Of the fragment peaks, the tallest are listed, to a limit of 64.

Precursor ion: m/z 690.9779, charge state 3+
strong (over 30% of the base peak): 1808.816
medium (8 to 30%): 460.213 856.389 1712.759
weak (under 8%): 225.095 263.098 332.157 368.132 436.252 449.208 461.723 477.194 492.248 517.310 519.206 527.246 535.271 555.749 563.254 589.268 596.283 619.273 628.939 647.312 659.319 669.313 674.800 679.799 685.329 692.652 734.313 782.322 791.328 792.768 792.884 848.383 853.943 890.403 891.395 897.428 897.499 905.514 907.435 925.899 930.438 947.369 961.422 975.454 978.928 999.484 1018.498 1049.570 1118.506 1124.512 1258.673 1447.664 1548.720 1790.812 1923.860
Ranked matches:
- FDPYTVSHYAVGDEWER | firm, 99%
Calculated monoisotopic mass: 2069.9119 Da; Precursor error: -0.0 ppm; Matched intensity: 62%; Bonds covered: 12 of 16; Source protein: Fibronectin (FN1, P02751); Neutral mass: 2069.912 Da; Cleavage: one end was not made by the enzyme; Residues the ladder does not order: S7-H8, E14-R17
Labelled peaks: y15 at 1808.82; y14 2+ at 856.39; y16 at 1923.86; y6 at 791.33; y15-H2O at 1790.81; y7 at 890.40; y11 2+ at 674.80; y13 at 1548.72; y5 at 734.31; y12 at 1447.66; y9 at 1124.51; y8 at 961.42; y4 at 619.27; internal PYTVSH at 685.33; b9 2+ at 555.75; b12 2+ at 669.31; b2 at 263.10; a3 at 332.16

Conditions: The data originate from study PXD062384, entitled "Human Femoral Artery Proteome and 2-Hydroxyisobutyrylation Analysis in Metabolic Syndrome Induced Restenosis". The origin of the sample is Homo sapiens. Proteolytic enzyme: trypsin. Spectra from timsTOF Pro. The software merged each recognised isotope cluster into one peak at charge 1.